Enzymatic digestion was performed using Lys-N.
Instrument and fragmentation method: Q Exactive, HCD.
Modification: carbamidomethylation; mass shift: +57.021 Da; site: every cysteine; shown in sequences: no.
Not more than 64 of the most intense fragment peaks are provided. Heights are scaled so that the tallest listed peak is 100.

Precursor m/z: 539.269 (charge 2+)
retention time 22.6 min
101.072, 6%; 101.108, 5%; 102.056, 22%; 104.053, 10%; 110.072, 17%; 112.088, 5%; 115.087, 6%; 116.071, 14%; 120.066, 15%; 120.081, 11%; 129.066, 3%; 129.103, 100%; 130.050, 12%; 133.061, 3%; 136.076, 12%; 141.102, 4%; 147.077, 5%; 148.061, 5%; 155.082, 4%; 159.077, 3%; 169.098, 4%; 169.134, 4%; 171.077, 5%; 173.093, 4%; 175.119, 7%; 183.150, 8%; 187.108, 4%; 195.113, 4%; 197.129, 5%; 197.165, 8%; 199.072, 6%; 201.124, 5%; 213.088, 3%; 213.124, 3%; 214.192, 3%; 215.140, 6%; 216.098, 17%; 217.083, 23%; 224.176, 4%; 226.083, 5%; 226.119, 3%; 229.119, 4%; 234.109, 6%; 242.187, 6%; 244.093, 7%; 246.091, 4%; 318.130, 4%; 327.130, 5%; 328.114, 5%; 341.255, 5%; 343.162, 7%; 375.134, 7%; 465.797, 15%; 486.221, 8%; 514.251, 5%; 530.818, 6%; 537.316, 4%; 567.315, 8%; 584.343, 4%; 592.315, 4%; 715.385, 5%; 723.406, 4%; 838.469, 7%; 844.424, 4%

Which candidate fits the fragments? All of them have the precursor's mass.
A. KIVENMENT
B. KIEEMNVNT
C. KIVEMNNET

A (KIVENMENT).

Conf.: very strong
Peak identities: [(120.066, "y1"), (234.109, "y2"), (242.187, "b2"), (341.255, "b3"), (584.343, "b5"), (715.385, "b6"), (844.424, "b7"), (102.056, "y1-H2O"), (216.098, "y2-H2O"), (217.083, "y2-NH3"), (224.176, "b2-H2O"), (567.315, "b5-NH3"), (101.108, "a1"), (214.192, "a2"), (343.162, "internal-VEN"), (375.134, "internal-ENM"), (104.053, "immonium M")]